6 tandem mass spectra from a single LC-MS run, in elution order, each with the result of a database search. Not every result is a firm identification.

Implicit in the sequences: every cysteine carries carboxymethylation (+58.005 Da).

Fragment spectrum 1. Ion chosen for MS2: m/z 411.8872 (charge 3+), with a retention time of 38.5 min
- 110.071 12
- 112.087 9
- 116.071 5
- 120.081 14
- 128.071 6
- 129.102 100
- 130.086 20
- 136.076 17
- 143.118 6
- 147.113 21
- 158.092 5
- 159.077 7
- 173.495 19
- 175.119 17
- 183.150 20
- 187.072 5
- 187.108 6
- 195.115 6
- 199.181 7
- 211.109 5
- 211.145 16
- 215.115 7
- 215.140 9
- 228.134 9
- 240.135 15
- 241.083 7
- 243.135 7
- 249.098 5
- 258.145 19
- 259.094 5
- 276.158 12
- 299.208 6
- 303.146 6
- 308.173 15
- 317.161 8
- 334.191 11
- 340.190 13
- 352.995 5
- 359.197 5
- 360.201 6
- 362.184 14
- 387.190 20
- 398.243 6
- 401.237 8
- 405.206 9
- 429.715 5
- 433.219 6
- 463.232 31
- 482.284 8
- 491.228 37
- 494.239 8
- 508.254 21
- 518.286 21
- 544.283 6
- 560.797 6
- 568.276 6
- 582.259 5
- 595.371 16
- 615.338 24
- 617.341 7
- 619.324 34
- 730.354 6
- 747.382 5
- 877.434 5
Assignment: no reliable match
Observed mass: 1232.640 Da

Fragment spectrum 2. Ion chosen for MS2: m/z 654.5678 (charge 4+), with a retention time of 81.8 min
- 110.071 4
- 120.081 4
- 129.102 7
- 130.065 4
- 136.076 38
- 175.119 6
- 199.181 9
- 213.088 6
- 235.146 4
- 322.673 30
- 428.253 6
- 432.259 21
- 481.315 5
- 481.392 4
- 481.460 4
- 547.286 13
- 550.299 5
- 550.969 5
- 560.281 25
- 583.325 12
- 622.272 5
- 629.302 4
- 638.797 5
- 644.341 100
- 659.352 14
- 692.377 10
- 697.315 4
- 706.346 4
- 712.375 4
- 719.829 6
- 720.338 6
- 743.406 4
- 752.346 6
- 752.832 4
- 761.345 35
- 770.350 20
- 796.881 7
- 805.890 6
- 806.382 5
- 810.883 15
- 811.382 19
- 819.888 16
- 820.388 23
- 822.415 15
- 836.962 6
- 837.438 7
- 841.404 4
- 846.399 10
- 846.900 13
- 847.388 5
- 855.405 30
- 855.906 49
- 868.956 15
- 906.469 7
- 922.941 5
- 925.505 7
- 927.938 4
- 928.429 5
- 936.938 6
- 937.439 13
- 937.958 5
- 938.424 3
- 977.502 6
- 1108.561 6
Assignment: KTHIQDNHDGT[+27.9949]YTVAYVPDVTGR
Confidence in the match: outside chance, 25%
Also possible: KT[+27.9949]HIQDNHDGTYTVAYVPDVTGR [outside chance, 5%]
Observed mass: 2614.242 Da
Annotation (best match):
ion	m/z
imm H	110.071
imm Y	136.076
y1	175.119
int PD	213.088
y6(2+)	322.673
y4	432.259
y5	547.286
y6	644.341
b6-NH3	706.346
b12(2+)	719.829
y7	743.406
b13-H2O(2+)	761.345
b13(2+)	770.350
b14-H2O(2+)	810.883
b14-NH3(2+)	811.382
b14(2+)	819.888
b7-NH3	820.388
b7	837.438
b15-H2O(2+)	846.399
b15-NH3(2+)	846.900
b15(2+)	855.405
b15(2+) 13C	855.906
y8	906.469
b16-H2O(2+)	927.938
b16-NH3(2+)	928.429
b16(2+)	936.938
y17-H2O(2+)	937.958
y17-NH3(2+)	938.424
y9	977.502

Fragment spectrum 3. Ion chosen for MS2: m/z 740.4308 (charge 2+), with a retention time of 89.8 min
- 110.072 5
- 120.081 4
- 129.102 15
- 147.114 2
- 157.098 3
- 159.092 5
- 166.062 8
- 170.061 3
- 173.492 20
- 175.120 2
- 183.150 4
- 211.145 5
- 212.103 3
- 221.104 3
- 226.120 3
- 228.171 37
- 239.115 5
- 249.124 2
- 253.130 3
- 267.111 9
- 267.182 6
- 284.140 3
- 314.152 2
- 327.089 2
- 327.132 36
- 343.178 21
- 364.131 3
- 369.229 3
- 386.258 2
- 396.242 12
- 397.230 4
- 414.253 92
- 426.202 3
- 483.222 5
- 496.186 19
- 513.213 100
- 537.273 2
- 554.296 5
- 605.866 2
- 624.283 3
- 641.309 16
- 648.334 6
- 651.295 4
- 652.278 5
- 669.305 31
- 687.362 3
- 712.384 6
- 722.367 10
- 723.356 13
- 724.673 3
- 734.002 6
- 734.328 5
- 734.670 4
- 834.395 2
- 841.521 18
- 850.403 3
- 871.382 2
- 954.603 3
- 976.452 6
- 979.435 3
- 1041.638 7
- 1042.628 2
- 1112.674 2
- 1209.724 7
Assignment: K[+27.9949]NPASLPLTQAALK
Confidence in the match: outside chance, 35%
Also possible: [+27.9949]-KNPASLPLTQAALK [outside chance, 5%]
Observed mass: 1478.847 Da
Annotation (best match):
ion	m/z
a1	129.102
y1	147.114
b2-H2O	253.130
y8	841.521
y9	954.603
y10	1041.638
y11	1112.674
y12	1209.724

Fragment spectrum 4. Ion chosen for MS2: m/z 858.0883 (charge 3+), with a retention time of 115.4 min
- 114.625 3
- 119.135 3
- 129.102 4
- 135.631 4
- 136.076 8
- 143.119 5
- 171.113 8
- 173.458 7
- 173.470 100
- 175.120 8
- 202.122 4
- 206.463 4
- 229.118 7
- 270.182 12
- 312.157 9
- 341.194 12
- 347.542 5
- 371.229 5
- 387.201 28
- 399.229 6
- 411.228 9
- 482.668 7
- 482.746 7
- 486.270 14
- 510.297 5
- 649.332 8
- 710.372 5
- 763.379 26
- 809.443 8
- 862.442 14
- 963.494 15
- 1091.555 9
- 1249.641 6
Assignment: GLVEPVDVVDNADGTQTVNYVPS[+27.9949]R
Confidence in the match: probable, 85%
Also possible: none in contention
Chemical formula: C110H174N30O41; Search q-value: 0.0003; From protein: Filamin-A (FLNA, P21333); Position in protein: 1492-1515; Observed mass: 2571.243 Da
Annotation:
ion	m/z
imm Y	136.076
a2	143.119
b2	171.113
y1	175.120
int VE	229.118
b3	270.182
int PVD	312.157
a4	371.229
y3	387.201
b4	399.229
int PVDV	411.228
y4	486.270
int PVDVV	510.297
y5	649.332
b7	710.372
y6	763.379
b8	809.443
y7	862.442
y8	963.494
y9	1091.555

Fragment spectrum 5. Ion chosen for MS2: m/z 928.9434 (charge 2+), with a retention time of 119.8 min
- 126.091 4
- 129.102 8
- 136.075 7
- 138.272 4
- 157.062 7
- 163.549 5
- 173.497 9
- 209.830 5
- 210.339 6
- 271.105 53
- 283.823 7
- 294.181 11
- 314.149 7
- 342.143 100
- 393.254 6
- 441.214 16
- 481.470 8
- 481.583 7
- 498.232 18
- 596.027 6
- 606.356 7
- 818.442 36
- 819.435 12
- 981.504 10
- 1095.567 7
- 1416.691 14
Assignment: [+27.9949]-GANAVGYTNYPDNVVFK
Confidence in the match: probable, 90%
Also possible: none in contention
Chemical formula: C84H121N21O27; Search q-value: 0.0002; From protein: Pyruvate carboxylase, mitochondrial (PC, P11498); Position in protein: 645-661; Observed mass: 1855.872 Da
Annotation:
ion	m/z
y1-H2O	129.102
imm Y	136.075
b2	157.062
b3	271.105
y2	294.181
a4	314.149
b4	342.143
y3	393.254
b5	441.214
b6	498.232
y5	606.356
y7	818.442
y8	981.504
y9	1095.567
y12	1416.691

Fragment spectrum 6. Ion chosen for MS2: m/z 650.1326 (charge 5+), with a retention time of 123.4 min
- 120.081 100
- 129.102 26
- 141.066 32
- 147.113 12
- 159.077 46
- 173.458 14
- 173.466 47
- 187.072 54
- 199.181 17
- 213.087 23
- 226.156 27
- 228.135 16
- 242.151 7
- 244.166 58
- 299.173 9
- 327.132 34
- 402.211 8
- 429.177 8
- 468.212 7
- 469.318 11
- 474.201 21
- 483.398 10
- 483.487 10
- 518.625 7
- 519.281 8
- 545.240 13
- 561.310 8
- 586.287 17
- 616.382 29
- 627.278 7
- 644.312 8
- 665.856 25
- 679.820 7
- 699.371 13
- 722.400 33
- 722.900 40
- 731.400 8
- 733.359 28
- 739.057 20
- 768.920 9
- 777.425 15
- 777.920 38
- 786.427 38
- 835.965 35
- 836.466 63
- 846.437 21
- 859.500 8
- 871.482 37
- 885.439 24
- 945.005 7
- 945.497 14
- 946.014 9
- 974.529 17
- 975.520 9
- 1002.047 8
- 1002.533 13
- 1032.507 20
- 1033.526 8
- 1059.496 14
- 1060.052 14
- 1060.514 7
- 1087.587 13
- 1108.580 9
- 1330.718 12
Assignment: GELN[+0.9840]GKEGVFPDNFAVQINELDKDFPKPK
Confidence in the match: probable, 95%
Also possible: none in contention
Chemical formula: C147H224N36O47; From protein: CD2-associated protein (CD2AP, Q9Y5K6); Position in protein: 311-339; Observed mass: 3245.627 Da
Annotation:
ion	m/z
imm F	120.081
y1-H2O	129.102
y1	147.113
a2	159.077
b2	187.072
int PD	213.087
y2-H2O	226.156
int VQ	228.135
int QI	242.151
y2	244.166
int AVQ	299.173
int PDN	327.132
y4	469.318
int FPDN	474.201
int PDNFA	545.240
y5	616.382
y11(2+)	665.856
b13(2+)	679.820
y12(2+)	722.400
y12(2+) 13C	722.900
y6	731.400
y19(3+)	739.057
y13-H2O(2+)	777.425
y13-NH3(2+)	777.920
y13(2+)	786.427
y14(2+)	835.965
y14(2+) 13C	836.466
y7	859.500
y15(2+)	871.482
b9	885.439
y16(2+)	945.005
y8	974.529
y17(2+)	1002.047
b10	1032.507
y11	1330.718

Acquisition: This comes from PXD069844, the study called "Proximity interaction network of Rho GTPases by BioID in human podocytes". The origin of the sample is Homo sapiens. Conditions of this sample: material: immortalized podocytes, streptavidin pulldown; treatment: BioID bait Cdc42; genotype: wild type. Peptides were produced with trypsin as the protease. Data acquired on Orbitrap Fusion.